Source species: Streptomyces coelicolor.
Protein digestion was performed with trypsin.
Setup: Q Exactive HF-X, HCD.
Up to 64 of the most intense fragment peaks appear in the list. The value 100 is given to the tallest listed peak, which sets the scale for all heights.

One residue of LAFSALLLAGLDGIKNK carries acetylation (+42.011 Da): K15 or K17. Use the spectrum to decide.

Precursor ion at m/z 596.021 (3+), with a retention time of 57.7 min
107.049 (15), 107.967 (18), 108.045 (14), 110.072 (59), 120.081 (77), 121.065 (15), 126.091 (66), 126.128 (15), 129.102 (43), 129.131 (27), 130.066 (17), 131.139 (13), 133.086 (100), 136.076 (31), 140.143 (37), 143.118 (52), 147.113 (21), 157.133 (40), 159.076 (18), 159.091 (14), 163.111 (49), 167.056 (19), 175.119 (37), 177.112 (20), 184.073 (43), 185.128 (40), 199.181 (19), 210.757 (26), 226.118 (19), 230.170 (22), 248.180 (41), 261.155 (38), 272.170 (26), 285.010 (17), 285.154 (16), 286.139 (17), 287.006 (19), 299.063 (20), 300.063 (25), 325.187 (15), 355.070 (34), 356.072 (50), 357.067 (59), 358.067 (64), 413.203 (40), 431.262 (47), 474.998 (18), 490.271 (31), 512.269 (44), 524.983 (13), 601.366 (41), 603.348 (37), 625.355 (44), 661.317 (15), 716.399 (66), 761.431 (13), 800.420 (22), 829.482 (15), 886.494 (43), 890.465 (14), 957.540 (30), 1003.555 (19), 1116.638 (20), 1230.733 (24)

K15 bears the modification, and the peptide is LAFSALLLAGLDGIK[+42.0106]NK. A modification at K15 accounts for y1 at 147.113 and y2 at 261.155, whereas one at K17 does not.

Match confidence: 0.99
Matched peaks:
ion	m/z
imm(F)	120.081
imm(K(ac)-NH3)	126.091
y1-H2O	129.102
imm(K(ac))	143.118
y1	147.113
a2	157.133
b2	185.128
y2	261.155
internal GLD	286.139
y3	431.262
b5	490.271
y5	601.366
b6	603.348
y6	716.399
y7	829.482
y8	886.494
y9	957.540